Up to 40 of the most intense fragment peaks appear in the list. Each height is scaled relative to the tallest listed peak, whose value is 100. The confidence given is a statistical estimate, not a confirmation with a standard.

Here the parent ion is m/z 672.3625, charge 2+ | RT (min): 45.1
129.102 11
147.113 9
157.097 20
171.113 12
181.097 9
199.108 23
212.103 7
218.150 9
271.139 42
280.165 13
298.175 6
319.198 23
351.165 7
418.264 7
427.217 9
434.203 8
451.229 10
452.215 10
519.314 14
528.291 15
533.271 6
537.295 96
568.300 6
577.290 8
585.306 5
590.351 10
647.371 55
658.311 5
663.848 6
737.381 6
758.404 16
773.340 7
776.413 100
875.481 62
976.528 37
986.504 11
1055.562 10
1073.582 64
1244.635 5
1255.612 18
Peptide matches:
1. VGNPTVEGATVTAK, 99%
Mods: none | Molecular formula: C57H98N16O21 | Protein's organism: Bacillus atrophaeus | Order taken from the database: none
Fragment assignments: 129.102: a2 | 147.113: y1 | 157.097: b2 | 171.113: PT-CO internal | 181.097: PT-H2O internal | 199.108: PT internal | 212.103: NP internal | 218.150: y2 | 271.139: b3 | 280.165: PTV-H2O internal | 298.175: PTV internal | 319.198: y3 | 351.165: b4-NH3 | 418.264: y4 | 427.217: PTVE internal | 451.229: b5-H2O | 452.215: b5-NH3 | 519.314: y5 | 528.291: y11-H2O²⁺ | 537.295: y11²⁺ | 585.306: y12-H2O²⁺ | 590.351: y6 | 647.371: y7 | 663.848: p-NH3²⁺ | 758.404: y8-H2O | 776.413: y8 | 875.481: y9 | 976.528: y10 | 1055.562: y11-H2O | 1073.582: y11 | 1244.635: y13

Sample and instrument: The biological material was derived from Bacillus atrophaeus ATCC 9372. Experimental condition: strain: ATCC 9372; material: spores; extract: SDS-PAGE single band, trypsin digest. The peptides result from digestion with trypsin. The spectra were recorded on Q Exactive HF.